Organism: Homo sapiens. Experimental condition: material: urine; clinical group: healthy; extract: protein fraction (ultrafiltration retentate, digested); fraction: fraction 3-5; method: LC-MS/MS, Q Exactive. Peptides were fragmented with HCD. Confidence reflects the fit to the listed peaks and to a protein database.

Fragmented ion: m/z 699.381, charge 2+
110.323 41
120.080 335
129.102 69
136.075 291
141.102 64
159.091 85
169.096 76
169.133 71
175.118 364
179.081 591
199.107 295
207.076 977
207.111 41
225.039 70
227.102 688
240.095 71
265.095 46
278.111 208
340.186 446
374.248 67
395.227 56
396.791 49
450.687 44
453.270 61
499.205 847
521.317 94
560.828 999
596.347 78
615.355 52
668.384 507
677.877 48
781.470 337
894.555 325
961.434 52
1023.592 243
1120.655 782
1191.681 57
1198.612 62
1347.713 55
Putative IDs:
* (+43.01)-YAPELLFFAKR: confident, 99%
Modified residues: carbamylation on the N-terminus
Calculated monoisotopic mass: 1396.7503 Da
Intensity explained: 82%
From protein: Albumin (ALB, P02768)
Taxon: Homo sapiens
Observed mass: 1396.747 Da
Order not fixed by the main ion series: A9-K10
Peak annotations:
y1 +R	175.12
y3 +AK	374.25
y4 +F	521.32
y5 +F	668.38
y6 +L	781.47
y7 +L	894.56
y8 +E	1023.59
y9 +P	1120.66
y9^2	560.83
y10 +A	1191.68
y10^2	596.35
b1 +(+43.01)-Y	207.08
b2 +A	278.11
a1	179.08
int AP-CO	141.10
int AP	169.10
int PE-CO	199.11
int PE	227.10
int PEL	340.19
int PELL	453.27
Imm-F	120.08
Imm-Y	136.08